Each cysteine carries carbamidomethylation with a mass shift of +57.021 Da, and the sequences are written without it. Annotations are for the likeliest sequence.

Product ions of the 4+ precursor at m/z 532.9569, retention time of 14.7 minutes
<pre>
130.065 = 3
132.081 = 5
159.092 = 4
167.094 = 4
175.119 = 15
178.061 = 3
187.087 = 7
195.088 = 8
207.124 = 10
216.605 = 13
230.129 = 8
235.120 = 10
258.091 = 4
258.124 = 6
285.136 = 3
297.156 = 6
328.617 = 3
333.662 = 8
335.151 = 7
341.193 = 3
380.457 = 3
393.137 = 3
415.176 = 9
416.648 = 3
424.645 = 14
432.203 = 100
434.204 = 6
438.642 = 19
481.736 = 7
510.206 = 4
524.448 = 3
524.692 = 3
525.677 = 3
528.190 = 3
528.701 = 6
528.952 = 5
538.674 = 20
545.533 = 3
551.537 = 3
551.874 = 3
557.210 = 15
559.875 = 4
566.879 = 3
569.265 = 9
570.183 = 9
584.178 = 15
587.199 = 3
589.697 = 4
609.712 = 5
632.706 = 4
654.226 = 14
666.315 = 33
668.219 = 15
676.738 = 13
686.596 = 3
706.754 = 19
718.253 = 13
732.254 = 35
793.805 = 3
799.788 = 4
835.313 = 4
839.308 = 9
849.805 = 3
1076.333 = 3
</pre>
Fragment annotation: Imm-W 159.092, int. GH-CO 167.094, y1 175.119, int. GH 195.088, int. HP-CO 207.124, y3^2 216.605, a2 230.129, int. HP 235.120, int. PC 258.091, b2 258.124, y4^2 285.136, int. PAQ 297.156, y5^2 333.662, y2 335.151, y3-NH3 415.176, y3 432.203, b7^2 438.642, y8^2 481.736, precursor-NH3^4 528.701, precursor-NH3^4 13C 528.952, y13^3 559.875, y4 569.265, b9^2 584.178, b10^2 632.706, y5 666.315, b11^2 668.219, y16^3 686.596, b12^2 732.254, y13^2 839.308
Sequences that fit:
1. AWGHPCEMCPAQPHPCR with a calcium ion in place of two protons (+37.947 Da); the site is not settled [90%]
Taxon: Homo sapiens | Measured neutral mass: 2127.798 Da

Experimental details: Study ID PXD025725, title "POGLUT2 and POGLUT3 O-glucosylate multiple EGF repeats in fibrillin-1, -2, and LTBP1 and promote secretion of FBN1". Source species: Homo sapiens. Sample conditions: strain: HEK293T; material: recombinant protein purified from conditioned medium; genotype: wild type; protein: FBN1 N-terminal fragment. For digestion, trypsin was used. Fragmentation was carried out by HCD, with Q Exactive as the instrument.